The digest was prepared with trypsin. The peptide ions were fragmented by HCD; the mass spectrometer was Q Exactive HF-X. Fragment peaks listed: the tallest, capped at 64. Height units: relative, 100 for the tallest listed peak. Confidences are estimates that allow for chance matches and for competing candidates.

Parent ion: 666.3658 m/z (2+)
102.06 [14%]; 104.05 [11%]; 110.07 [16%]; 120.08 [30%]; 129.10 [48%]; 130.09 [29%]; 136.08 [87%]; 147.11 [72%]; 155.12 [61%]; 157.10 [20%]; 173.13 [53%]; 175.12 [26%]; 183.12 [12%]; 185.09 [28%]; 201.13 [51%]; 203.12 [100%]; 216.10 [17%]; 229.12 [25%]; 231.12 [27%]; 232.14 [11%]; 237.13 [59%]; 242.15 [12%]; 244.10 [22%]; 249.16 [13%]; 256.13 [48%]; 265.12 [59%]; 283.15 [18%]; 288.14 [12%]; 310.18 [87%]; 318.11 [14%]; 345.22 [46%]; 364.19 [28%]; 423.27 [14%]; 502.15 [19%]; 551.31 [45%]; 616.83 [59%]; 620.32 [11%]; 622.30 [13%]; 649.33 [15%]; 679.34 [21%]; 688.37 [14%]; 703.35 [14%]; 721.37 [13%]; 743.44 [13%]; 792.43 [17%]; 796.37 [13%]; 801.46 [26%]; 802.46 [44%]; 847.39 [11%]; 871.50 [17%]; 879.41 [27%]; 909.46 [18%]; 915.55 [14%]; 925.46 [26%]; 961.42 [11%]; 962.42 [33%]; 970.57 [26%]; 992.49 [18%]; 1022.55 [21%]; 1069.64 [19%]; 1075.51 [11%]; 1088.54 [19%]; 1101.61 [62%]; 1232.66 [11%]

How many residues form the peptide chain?
11 residues.

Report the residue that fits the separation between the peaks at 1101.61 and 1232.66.
For a gap of 131.05, the match is methionine (M), with residue mass 131.04.

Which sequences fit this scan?
* VMGELHEILYK	firm, 99%

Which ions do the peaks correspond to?
147.11 [y1] | 310.18 [y2] | 423.27 [y3] | 802.46 [y6] | 915.55 [y7] | 1101.61 [y9] | 551.31 [y9^2+] | 1232.66 [y10] | 616.83 [y10^2+] | 231.12 [b2] | 288.14 [b3] | 796.37 [b7] | 909.46 [b8] | 1022.55 [b9] | 129.10 [y1-H2O] | 130.09 [y1-NH3] | 203.12 [a2] | 318.11 [int. MGE] | 102.06 [E immonium] | 104.05 [M immonium] | 110.07 [H immonium] | 136.08 [Y immonium]

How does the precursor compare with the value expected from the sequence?
Computed m/z 666.3550, giving +16.2 ppm error.

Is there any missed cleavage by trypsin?
It has none.

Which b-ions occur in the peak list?
b2, b3, b7, b8 and b9.

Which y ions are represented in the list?
y1, y2, y3, y6, y7, y9 and y10.